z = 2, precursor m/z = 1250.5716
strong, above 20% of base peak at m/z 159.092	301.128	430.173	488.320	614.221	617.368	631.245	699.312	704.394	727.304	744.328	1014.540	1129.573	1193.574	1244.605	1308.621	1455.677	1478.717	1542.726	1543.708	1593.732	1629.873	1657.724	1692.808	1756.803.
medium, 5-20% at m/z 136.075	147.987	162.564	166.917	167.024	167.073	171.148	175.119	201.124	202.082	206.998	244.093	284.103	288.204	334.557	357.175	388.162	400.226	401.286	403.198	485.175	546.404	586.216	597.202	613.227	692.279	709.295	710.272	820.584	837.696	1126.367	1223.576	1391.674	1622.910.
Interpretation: SNWNEIVDSFDDM[+15.9949]NLSESLLR
Assignment confidence: 99%
Not ruled out: none
Elemental formula: C106H162N28O40S
Calculated mass: 2499.1224 Da
Error: +2.5 ppm
Intensity explained: 73%
Backbone bonds with an ion: 15 of 20
Source protein: Eukaryotic initiation factor 4A-I (EIF4A1, P60842)
Position in protein: 25-45
Measured neutral mass: 2499.129 Da
Fragment ions:
y14+ 1657.724
y6+ 704.394
b5+ 631.245
y15-CH4SO+ 1692.808
y15+ 1756.803
immonium W 159.092
y14-CH4SO+ 1593.732
y11+ 1308.621
y12+ 1455.677
b5-NH3+ 614.221
y13+ 1542.726
y10+ 1193.574
int NW 301.128
y4+ 488.320
y11-CH4SO+ 1244.605
y13-CH4SO+ 1478.717
b6-NH3+ 727.304
b6+ 744.328
int WNE 430.173
y5+ 617.368
y12-CH4SO+ 1391.674
int NE 244.093
y1+ 175.119
b4-NH3+ 485.175
int NEI 357.175
y3+ 401.286
b3+ 388.162
b5-H2O+ 613.227
b2+ 202.082
y2+ 288.204
int LS 201.124

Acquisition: Species: Homo sapiens. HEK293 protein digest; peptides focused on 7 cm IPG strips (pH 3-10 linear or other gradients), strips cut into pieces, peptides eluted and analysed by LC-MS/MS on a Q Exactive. The sample: run type: fraction series; strain: HEK293; material: cells; dose: 25 µg peptide; fraction: 01. The technique used to fragment the peptides was HCD.